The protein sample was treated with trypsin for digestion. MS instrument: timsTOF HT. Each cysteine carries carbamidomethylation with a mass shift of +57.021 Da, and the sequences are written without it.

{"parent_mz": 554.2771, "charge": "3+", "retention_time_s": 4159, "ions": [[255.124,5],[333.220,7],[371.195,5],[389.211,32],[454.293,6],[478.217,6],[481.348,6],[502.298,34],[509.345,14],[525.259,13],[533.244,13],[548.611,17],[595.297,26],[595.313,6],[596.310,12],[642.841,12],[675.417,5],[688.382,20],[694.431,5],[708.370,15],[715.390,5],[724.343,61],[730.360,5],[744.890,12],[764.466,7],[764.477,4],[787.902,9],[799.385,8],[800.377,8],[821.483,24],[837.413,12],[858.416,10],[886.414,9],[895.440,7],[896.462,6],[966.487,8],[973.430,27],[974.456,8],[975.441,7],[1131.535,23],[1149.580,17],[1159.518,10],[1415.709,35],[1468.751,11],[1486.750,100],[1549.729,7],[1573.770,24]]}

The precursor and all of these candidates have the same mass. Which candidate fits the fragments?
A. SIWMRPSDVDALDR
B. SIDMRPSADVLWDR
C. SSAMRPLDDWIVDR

Candidate C: SSAMRPLDDWIVDR.

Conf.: almost certain, 99%
Peak annotations: 389.211 = y3 | 502.298 = y4 | 688.382 = y5 | 642.841 = y10++ | 1415.709 = y11 | 708.370 = y11++ | 1486.750 = y12 | 1573.770 = y13 | 533.244 = b5 | 858.416 = b8 | 973.430 = b9 | 1159.518 = b10 | 1468.751 = y12-H2O | 478.217 = b9-H2O++